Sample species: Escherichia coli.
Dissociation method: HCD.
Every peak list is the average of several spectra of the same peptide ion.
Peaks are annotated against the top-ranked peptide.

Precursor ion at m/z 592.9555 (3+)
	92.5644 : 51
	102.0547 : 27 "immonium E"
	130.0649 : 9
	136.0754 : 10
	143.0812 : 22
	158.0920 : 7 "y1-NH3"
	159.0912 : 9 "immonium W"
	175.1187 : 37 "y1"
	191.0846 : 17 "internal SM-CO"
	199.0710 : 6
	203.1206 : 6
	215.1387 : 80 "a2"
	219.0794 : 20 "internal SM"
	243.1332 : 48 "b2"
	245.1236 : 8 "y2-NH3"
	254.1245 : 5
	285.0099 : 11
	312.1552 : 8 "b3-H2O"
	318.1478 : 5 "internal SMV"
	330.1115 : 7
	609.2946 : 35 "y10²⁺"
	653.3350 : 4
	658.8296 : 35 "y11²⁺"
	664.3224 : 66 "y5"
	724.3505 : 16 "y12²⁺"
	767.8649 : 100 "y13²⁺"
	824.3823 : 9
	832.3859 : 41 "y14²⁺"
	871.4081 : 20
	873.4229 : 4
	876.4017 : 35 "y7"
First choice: IESMVANRPDWCISR (confidence 99%)
Chemical formula: C75H121N23O23S2
Calculated mass: 1775.8447 Da
Explained intensity: 78%
Source protein: Isoleucine--tRNA ligase (ileS, P00956)
Organism: Escherichia coli